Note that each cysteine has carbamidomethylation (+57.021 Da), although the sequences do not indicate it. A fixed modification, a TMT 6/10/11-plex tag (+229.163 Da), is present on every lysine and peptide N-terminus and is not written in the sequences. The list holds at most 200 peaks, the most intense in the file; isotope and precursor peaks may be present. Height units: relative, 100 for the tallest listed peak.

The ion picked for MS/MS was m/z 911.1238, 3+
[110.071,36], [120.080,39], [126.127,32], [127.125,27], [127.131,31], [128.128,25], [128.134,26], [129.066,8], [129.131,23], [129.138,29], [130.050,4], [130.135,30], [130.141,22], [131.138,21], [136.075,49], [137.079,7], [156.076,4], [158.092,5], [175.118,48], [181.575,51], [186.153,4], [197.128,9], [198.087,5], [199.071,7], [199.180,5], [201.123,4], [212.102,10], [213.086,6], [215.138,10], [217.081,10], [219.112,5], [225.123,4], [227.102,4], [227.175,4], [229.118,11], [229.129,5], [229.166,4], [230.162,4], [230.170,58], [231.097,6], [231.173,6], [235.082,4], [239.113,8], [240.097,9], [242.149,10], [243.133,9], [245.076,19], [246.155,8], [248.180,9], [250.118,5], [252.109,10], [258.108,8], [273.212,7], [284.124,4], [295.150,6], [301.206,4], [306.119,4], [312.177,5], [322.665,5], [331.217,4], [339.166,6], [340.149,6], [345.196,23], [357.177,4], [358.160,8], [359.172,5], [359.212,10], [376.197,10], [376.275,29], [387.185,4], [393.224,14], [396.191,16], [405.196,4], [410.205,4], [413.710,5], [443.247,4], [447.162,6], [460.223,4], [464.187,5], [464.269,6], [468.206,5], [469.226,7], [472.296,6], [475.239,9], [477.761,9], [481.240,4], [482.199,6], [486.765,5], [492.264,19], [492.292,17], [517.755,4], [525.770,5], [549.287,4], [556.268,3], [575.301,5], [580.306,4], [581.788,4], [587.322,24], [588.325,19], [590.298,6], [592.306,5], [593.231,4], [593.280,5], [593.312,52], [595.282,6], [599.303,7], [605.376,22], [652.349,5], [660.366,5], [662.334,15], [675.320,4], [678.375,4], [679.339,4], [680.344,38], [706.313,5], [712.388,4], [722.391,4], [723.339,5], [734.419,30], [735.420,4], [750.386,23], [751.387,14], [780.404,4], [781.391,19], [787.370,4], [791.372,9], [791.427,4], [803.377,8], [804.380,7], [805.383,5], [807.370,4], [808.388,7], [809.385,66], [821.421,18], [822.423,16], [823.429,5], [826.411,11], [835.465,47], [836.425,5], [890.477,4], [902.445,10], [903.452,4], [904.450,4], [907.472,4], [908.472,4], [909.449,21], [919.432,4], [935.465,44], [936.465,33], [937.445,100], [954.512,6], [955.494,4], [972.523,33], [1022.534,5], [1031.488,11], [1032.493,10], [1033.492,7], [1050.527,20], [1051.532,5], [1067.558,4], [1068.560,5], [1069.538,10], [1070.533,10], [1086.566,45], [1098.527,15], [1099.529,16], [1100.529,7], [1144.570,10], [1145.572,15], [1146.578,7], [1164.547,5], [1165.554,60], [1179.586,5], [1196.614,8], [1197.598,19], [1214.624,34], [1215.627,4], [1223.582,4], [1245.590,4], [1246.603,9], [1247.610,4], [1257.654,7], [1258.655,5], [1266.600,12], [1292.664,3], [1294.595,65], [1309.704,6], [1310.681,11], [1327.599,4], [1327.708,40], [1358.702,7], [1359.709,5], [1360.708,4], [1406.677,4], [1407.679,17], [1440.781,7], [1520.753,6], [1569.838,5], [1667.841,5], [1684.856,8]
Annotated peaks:
175.118	y1+ +R
312.177	y2+ +H
475.239	y3+ +Y
675.320	y5+ +AE
803.377	y6+ +Q
902.445	y7+ +V
1031.488	y8+ +E
1144.570	y9+ +I
1257.654	y10+ +L
1358.702	y11+ +T
359.212	b1+ +E
472.296	b2+ +I
587.322	b3+ +D
750.386	b4+ +Y
821.421	b5+ +A
935.465	b6+ +N
1098.527	b7+ +Y
1245.590	b8+ +F
158.092	y1-NH3+
295.150	y2-NH3+
331.217	a1+
722.391	a4+
907.472	a6+
1070.533	a7+
339.166	internal EVQ-H2O
357.177	internal EVQ
110.071	imm. H
120.080	imm. F
136.075	imm. Y
230.170	cleaved tag
126.127	tag reporter
127.125	tag reporter
127.131	tag reporter
128.128	tag reporter
128.134	tag reporter
129.131	tag reporter
129.138	tag reporter
130.135	tag reporter
130.141	tag reporter
131.138	tag reporter
137.079	imm. Y isotope
231.173	cleaved tag isotope
588.325	b3+ isotope
751.387	b4+ isotope
804.380	y6+ isotope
805.383	y6+ 2nd isotope
822.423	b5+ isotope
823.429	b5+ 2nd isotope
903.452	y7+ isotope
904.450	y7+ 2nd isotope
908.472	a6+ isotope
936.465	b6+ isotope
1032.493	y8+ isotope
1033.492	y8+ 2nd isotope
1099.529	b7+ isotope
1100.529	b7+ 2nd isotope
1258.655	y10+ isotope
1359.709	y11+ isotope
1360.708	y11+ 2nd isotope
Assignment: EIDYANYFQTLIEVQAEYHR [99%]
Molecular formula: C122[13C]4H184N29[15N]O38
Theoretical neutral mass: 2730.3492 Da
Precursor error: +0.1 ppm
Matched intensity: 37%
Bonds covered: 18 of 19
Organism: Mus musculus
Neutral mass: 2730.350 Da

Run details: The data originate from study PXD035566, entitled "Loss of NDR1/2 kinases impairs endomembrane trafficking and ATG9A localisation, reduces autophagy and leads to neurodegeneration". Origin (species): Mus musculus. The sample: strain: C57BL/6J background; material: hippocampus; time: postnatal day 20; extract: total proteome (phospho-enrichment flow-through), high-pH reversed-phase fraction; tmt mix: 5 control and 5 Ndr1/2 double knockout hippocampi; fraction: high-pH fraction 4. For digestion, trypsin was used. Acquisition: HCD on Orbitrap Eclipse.